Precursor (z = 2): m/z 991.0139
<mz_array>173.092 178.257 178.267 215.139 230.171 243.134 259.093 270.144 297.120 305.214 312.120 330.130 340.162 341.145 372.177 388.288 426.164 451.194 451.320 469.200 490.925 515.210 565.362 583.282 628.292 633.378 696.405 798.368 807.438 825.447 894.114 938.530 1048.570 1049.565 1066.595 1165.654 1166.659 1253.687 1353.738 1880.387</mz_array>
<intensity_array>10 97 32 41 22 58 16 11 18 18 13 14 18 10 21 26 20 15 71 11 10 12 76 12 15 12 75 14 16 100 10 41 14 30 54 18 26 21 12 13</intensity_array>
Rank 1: LEEAGGATSVQIEMNK[TMTpro], confident
Mods: a TMTpro tag on K16 | Calculated monoisotopic mass: 1980.0158 Da | Error: -1.3 ppm | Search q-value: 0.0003 | Observed mass: 1980.013 Da
Marked peaks:
- 451.32: y1
- 565.36: y2
- 696.41: y3
- 825.45: y4
- 938.53: y5
- 1066.60: y6
- 1165.65: y7
- 1353.74: y9
- 243.13: b2
- 372.18: b3
- 628.29: b7
- 807.44: y4-H2O
- 1048.57: y6-H2O
- 1049.57: y6-NH3
- 798.37: b9-H2O
- 215.14: a2
- 173.09: int AT
- 259.09: int EE
- 312.12: int EEA-H2O
- 330.13: int EEA
- 305.21: whole tag
- 1166.66: y7 iso1

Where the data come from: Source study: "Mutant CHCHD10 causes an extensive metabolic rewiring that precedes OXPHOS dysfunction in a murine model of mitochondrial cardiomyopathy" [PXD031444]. The sample was prepared from Mus musculus. The sample: material: heart. Proteins were subjected to digestion with trypsin. Spectra were recorded on Orbitrap Fusion Lumos using HCD fragmentation.